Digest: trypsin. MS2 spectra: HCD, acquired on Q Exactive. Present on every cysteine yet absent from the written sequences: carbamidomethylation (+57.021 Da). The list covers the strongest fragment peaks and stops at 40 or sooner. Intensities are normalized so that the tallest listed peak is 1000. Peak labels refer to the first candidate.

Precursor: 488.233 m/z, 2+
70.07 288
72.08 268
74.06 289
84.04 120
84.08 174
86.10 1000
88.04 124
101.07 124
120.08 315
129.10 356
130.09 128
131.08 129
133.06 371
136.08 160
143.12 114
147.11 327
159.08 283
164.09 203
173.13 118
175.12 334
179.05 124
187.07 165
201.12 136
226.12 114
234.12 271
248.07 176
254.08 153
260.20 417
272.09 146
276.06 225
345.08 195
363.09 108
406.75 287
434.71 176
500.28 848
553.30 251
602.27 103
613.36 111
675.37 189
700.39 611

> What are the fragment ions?
70.07 = P immonium | 86.10 = L/I immonium | 88.04 = a1 | 173.13 = internal SL-CO | 175.12 = y1 | 201.12 = internal SL | 248.07 = a2 | 276.06 = b2 | 345.08 = b3-H2O | 363.09 = b3 | 500.28 = y4 | 613.36 = y5 | 700.39 = y6

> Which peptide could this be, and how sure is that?
N(deam)CSLPLDR
Certainty: confident

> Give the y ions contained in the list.
y1, y4, y5 and y6.

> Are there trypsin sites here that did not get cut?
No, none.

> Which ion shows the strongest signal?
m/z 86.10 corresponds to L/I immonium, i.e. the immonium ion of leucine or isoleucine.